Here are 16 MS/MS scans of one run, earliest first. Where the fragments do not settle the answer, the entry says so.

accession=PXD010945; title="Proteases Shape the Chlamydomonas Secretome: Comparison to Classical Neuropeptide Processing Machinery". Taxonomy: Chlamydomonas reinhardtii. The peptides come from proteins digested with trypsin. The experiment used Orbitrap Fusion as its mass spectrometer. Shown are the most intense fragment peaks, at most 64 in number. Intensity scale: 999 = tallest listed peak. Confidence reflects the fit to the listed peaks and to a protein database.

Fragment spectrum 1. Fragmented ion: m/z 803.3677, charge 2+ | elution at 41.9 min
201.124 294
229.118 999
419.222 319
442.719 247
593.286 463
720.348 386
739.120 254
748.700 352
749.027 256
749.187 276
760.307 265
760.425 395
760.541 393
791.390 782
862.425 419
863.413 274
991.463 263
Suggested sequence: VEAGEEEAAATEAGSGK (90%)
Formula: C64H104N18O30; Calculated mass: 1604.7166 Da; Intensity explained: 52%; Source protein: DUF7798 domain-containing protein (CHLRE_06g302850v5, A0A2K3DR72); Protein's organism: Chlamydomonas reinhardtii
Annotated peaks: 201.124 a2, 229.118 b2, 419.222 y5, 720.348 y8, 791.390 y9, 862.425 y10, 991.463 y11

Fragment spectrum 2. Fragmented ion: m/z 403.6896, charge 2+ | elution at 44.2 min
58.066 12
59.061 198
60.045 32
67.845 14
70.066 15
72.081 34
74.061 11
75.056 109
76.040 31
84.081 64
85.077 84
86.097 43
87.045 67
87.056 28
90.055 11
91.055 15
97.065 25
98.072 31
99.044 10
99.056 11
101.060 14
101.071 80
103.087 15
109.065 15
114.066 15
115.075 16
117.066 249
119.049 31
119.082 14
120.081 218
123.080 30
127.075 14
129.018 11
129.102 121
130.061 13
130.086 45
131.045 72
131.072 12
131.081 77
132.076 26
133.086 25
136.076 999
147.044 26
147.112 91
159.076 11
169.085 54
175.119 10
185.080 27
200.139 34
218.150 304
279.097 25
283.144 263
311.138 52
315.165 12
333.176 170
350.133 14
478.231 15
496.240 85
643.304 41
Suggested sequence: none found

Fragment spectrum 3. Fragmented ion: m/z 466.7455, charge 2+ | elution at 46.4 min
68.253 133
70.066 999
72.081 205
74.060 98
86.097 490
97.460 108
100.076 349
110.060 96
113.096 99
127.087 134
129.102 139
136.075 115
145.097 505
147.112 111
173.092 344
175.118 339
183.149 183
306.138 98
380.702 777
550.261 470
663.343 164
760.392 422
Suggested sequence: unidentified

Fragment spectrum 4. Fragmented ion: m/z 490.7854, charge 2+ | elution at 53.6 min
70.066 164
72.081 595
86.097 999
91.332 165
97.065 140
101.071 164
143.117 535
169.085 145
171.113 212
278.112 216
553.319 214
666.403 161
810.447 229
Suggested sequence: GLGSLAHVAR (90%)
Formula: C42H73N15O12; Calculated mass: 979.5563 Da; Intensity explained: 75%
Annotated peaks: 72.081 immonium V, 86.097 immonium L/I, 143.117 a2, 171.113 b2, 553.319 y5, 666.403 y6, 810.447 y8

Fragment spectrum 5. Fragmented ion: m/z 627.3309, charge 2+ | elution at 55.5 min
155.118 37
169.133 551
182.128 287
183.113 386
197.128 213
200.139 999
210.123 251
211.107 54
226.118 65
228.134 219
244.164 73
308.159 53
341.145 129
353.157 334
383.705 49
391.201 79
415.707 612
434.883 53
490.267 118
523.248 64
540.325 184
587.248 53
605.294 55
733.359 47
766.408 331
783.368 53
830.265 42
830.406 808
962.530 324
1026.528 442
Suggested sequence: QVPVPQDVM[Oxidation]PK (99%)
Formula: C55H92N14O17S; Calculated mass: 1252.6486 Da; Intensity explained: 79%; Source protein: Uncharacterized protein (CHLRE_10g444500v5, A8IHY1); Protein's organism: Chlamydomonas reinhardtii
Annotated peaks: 169.133 int(VP-CO), 197.128 int(VP), 200.139 a2, 210.123 b2-H2O, 211.107 b2-NH3, 226.118 int(PQ), 228.134 b2, 244.164 y2, 308.159 b3-NH3, 341.145 int(PQD), 383.705 y7-CH4SO^2, 391.201 y3, 415.707 y7^2, 490.267 y4, 587.248 int(PQDVM[Oxidation]), 605.294 y5, 733.359 y6, 766.408 y7-CH4SO, 830.406 y7, 962.530 y9-CH4SO, 1026.528 y9

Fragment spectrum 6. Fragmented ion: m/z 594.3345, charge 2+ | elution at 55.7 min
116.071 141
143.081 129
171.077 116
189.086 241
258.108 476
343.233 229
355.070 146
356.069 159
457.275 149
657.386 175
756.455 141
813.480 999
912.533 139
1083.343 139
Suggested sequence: STSVGVTVNPVK (99%)
Formula: C51H90N14O18; Calculated mass: 1186.6558 Da; Intensity explained: 75%; Source protein: PsbP C-terminal domain-containing protein (CHLRE_16g678851v5, A0A2K3CV74); Protein's organism: Chlamydomonas reinhardtii
Annotated peaks: 171.077 b2-H2O, 189.086 b2, 258.108 b3-H2O, 343.233 y3, 457.275 y4, 657.386 y6, 756.455 y7, 813.480 y8

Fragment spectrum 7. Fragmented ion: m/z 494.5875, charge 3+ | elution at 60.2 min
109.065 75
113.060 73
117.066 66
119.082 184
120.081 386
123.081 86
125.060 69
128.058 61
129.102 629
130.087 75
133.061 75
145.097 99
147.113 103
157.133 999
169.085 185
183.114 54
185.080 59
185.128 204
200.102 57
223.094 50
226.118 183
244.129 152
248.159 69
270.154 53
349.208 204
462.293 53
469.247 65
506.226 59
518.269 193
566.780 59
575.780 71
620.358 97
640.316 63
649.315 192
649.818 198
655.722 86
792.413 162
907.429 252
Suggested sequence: no reliable match

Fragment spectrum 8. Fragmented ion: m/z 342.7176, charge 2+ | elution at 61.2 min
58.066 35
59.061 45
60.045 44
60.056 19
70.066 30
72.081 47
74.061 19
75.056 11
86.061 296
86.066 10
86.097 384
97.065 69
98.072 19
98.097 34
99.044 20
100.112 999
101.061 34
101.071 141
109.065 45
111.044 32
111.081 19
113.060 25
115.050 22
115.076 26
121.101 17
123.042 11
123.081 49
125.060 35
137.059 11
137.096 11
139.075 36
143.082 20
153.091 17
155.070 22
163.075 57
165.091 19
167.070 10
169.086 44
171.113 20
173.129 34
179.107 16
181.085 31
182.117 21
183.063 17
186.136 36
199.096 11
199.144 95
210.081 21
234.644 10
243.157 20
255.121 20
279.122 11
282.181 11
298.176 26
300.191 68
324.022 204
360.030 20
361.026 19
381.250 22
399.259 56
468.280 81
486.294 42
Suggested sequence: unknown

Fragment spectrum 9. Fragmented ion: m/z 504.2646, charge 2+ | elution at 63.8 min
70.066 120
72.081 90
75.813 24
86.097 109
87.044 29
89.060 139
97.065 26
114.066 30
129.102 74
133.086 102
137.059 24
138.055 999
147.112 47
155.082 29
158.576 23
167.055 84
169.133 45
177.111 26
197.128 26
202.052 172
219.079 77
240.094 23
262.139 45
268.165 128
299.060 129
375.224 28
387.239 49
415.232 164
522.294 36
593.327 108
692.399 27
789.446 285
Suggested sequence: AM[Oxidation]PVAFIDK (99%)
Formula: C46H74N10O13S; Calculated mass: 1006.5158 Da; Intensity explained: 41%; Source protein: Ubiquitin fusion degradation protein (CHLRE_14g613350v5, A0A2K3CXE6); Protein's organism: Chlamydomonas reinhardtii
Annotated peaks: 70.066 immonium P, 72.081 immonium V, 86.097 immonium L/I, 129.102 y1-H2O, 147.112 y1, 155.082 b2-CH4SO, 219.079 b2, 262.139 y2, 268.165 int(PVA), 375.224 y3, 415.232 int(PVAF), 522.294 y4, 593.327 y5, 692.399 y6, 789.446 y7

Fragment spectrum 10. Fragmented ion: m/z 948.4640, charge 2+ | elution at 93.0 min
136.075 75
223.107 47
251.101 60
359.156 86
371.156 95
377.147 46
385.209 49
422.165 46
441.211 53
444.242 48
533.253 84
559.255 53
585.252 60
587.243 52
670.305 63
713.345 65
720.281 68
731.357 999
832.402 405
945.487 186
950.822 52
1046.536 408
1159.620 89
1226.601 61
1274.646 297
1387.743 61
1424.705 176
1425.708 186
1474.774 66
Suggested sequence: unassigned

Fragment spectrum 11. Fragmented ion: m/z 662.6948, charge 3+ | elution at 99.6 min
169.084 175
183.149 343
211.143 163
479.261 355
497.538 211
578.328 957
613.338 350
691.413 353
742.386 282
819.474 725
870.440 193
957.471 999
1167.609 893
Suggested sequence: HVLEVLQPLSQENGGPLR (90%)
Formula: C87H144N26O27; Calculated mass: 1985.0694 Da; Intensity explained: 94%; Source protein: Peptidase M20 dimerisation domain-containing protein (CHLRE_02g105500v5, A8I459); Protein's organism: Chlamydomonas reinhardtii
Annotated peaks: 183.149 int(PL-CO), 211.143 int(PL), 479.261 b4, 578.328 b5, 613.338 y6, 691.413 b6, 742.386 y7, 819.474 b7, 870.440 y8, 957.471 y9, 1167.609 y11

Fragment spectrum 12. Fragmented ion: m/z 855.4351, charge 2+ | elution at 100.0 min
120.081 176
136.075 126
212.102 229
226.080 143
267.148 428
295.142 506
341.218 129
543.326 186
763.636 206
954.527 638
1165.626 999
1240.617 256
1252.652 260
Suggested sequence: FFYSPNPNTVASLPR (90%)
Formula: C80H116N20O22; Calculated mass: 1708.8573 Da; Intensity explained: 83%; Source protein: Subtilase-like serine protease (VLE, A9ZNH0); Protein's organism: Chlamydomonas reinhardtii
Annotated peaks: 120.081 immonium F, 136.075 immonium Y, 212.102 int(PN), 267.148 a2, 295.142 b2, 543.326 y5, 954.527 y9, 1165.626 y11, 1252.652 y12

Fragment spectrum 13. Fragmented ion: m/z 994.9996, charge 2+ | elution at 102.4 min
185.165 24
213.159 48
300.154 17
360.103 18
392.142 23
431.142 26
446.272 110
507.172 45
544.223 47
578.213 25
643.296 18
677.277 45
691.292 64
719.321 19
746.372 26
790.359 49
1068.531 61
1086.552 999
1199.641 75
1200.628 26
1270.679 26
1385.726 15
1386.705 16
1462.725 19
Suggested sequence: unidentified

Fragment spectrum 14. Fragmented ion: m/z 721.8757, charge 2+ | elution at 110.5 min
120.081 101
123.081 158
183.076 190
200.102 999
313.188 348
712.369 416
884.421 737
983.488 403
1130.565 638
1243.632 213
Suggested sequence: AQIFVGDVYGAFR (90%)
Formula: C68H99N17O18; Calculated mass: 1441.7354 Da; Intensity explained: 96%; Source protein: Queuosine 5'-phosphate N-glycosylase/hydrolase (CHLRE_07g344150v5, A0A2K3DKT0); Protein's organism: Chlamydomonas reinhardtii
Annotated peaks: 120.081 immonium F, 183.076 b2-NH3, 200.102 b2, 313.188 b3, 712.369 y6, 884.421 y8, 983.488 y9, 1130.565 y10, 1243.632 y11

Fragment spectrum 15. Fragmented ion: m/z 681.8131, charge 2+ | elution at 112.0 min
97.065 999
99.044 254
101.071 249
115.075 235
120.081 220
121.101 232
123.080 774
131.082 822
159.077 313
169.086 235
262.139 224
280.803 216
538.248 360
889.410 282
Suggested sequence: SASDIGFFFEDK (90%)
Formula: C63H87N13O21; Calculated mass: 1361.6139 Da; Intensity explained: 41%; Source protein: Phytanoyl-CoA dioxygenase (CHLRE_16g673281v5, A8J3C7); Protein's organism: Chlamydomonas reinhardtii
Annotated peaks: 120.081 immonium F, 131.082 a2, 159.077 b2, 262.139 y2, 538.248 y4, 889.410 y7

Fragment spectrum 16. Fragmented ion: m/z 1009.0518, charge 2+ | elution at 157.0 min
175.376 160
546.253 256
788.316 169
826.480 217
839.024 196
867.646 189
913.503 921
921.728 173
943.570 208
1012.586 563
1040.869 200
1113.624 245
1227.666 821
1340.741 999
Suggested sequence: IDFTSILNTVSPIVENVR (90%)
Formula: C90H149N23O29; Calculated mass: 2016.0892 Da; Intensity explained: 76%; Source protein: Histidinol dehydrogenase, chloroplastic (CHLRE_02g077350v5, A0A2K3E0A8); Protein's organism: Chlamydomonas reinhardtii
Annotated peaks: 546.253 b5-H2O, 826.480 y7, 913.503 y8, 1012.586 y9, 1113.624 y10, 1227.666 y11, 1340.741 y12